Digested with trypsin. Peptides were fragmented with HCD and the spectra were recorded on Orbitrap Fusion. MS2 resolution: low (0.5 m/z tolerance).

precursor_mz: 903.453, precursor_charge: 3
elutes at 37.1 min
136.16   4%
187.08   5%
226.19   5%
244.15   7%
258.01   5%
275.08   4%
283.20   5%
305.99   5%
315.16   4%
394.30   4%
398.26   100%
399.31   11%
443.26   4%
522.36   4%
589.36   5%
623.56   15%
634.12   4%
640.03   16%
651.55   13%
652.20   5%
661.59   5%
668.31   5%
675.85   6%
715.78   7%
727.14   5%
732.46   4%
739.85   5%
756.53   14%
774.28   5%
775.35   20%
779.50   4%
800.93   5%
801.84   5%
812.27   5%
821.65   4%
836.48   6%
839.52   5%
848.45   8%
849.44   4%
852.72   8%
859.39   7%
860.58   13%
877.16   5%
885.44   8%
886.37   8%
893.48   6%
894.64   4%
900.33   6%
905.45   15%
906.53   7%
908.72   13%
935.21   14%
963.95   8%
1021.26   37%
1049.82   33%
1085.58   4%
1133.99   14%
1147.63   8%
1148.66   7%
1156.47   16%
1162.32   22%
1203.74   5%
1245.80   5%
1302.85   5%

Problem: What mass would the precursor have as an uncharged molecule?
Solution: Result 2707.337 Da; calc: (m/z − 1.00728) × 3.

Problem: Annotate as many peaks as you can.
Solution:
ion	m/z
y2-H2O	226.19
y2	244.15
b3	258.01
y3-H2O	283.20
y4	398.26
y4+i	399.31
b5	443.26
b6-H2O	522.36
y14^2	623.56
b15^2	640.03
b8	668.31
b17^2	732.46
y26^3	756.53
y27^3	775.35
y18^2	800.93
y19^2	836.48
y9	852.72
y10-H2O	905.45
y21^2	908.72
y22-H2O^2 or y22-NH3^2	963.95
y23^2	1021.26
y24^2	1049.82
y26^2	1133.99
b27^2	1156.47
y27^2	1162.32
y14	1245.80
y15	1302.85

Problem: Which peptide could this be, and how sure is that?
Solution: AGEQGPAGPQGSAGLQGPPGAAGPKGDPGPK, 99%

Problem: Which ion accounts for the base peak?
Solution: The signal at m/z 398.26 corresponds to y4, namely the last 4 residues (PGPK), charge 1+.